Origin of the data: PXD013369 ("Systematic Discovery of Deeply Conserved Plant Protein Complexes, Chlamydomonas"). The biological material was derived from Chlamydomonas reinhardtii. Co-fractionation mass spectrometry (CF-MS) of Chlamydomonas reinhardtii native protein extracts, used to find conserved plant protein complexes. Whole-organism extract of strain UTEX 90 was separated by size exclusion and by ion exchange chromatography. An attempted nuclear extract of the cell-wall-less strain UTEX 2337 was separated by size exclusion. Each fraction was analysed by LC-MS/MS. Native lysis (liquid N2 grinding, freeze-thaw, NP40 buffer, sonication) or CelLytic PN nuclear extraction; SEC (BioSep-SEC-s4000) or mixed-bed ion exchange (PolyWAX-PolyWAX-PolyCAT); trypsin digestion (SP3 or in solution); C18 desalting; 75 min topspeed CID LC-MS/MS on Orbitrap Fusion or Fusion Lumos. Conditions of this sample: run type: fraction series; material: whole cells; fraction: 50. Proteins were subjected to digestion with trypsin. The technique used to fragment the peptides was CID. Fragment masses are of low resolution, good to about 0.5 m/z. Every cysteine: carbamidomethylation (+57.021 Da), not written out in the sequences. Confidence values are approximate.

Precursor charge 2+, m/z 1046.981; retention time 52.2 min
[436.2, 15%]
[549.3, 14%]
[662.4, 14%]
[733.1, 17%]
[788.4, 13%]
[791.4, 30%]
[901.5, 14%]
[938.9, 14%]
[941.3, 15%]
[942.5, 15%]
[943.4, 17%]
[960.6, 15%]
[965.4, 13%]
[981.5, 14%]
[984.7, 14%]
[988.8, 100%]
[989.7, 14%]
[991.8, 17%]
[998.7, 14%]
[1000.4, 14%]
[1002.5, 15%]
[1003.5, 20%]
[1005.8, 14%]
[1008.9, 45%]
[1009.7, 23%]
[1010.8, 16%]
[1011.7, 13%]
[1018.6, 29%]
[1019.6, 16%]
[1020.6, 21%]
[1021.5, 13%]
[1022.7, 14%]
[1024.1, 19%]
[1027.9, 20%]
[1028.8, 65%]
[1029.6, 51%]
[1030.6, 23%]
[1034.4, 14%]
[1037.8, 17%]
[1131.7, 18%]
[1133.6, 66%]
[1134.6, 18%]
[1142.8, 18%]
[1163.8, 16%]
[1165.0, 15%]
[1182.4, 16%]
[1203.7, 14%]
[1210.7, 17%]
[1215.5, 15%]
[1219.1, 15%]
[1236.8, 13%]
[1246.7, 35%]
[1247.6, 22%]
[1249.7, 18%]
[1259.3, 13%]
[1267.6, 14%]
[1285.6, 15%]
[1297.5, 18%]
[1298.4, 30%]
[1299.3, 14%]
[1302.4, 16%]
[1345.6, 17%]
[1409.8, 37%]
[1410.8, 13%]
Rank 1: YYGGNEYIDQVELLCEK
P(correct): 0.99
Molecular formula: C93H137N21O32S; Intensity explained: 29%; Backbone bonds with an ion: 9 of 16; From protein: Serine hydroxymethyltransferase (CHLRE_09g411900v5, A8J4R9); Residues: 103-119; Protein's organism: Chlamydomonas reinhardtii; Measured neutral mass: 2091.947 Da
Interpreted peaks: y3 +CEK 436.2; y4 +L 549.3; y5 +L 662.4; y6 +E 791.4; y8 +QV 1018.6; y9 +D 1133.6; y10 +I 1246.7; y11 +Y 1409.8; y16 2+ 965.4; b8 960.6; b8-H2O 942.5; b8-NH3 943.4; b11-NH3 1285.6; y8 iso1 1019.6; y9 iso1 1134.6; y10 iso1 1247.6; y11 iso1 1410.8